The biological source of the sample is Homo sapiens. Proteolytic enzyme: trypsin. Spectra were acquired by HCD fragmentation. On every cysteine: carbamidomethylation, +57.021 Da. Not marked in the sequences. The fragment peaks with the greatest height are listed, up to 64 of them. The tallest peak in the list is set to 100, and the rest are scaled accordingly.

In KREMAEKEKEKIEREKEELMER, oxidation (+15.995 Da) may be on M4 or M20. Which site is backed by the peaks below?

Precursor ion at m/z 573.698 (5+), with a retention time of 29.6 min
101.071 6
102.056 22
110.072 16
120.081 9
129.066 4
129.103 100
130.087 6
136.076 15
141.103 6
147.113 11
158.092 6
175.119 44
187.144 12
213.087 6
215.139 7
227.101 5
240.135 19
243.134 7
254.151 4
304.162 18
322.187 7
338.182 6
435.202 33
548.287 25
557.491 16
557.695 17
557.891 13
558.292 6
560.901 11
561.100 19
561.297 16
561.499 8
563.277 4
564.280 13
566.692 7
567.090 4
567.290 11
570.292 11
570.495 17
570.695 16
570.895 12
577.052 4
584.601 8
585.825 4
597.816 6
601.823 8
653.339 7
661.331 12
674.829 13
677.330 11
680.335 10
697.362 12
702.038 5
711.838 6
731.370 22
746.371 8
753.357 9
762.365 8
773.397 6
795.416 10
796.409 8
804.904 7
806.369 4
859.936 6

The peptide is KREM[+15.9949]AEKEKEKIEREKEELMER, with the modification on M4. The observation of y3 at 435.202, y4 at 548.287 and y11^2+ at 731.370 is consistent with M4 and inconsistent with M20.

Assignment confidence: confident
Assigned peaks:
175.119: y1
304.162: y2
435.202: y3
548.287: y4
677.330: y5
806.369: y6
674.829: y10^2+
731.370: y11^2+
795.416: y12^2+
859.936: y13^2+
702.038: y16^3+
158.092: y1-17
697.362: b6-64
560.901: precursor-64^5+
570.292: precursor-17^5+
102.056: immonium E
561.100: precursor-64^5+ 13C
561.297: precursor-64^5+ 13C2
561.499: precursor-64^5+ 13C3
570.495: precursor-17^5+ 13C
570.695: precursor-17^5+ 13C2
570.895: precursor-17^5+ 13C3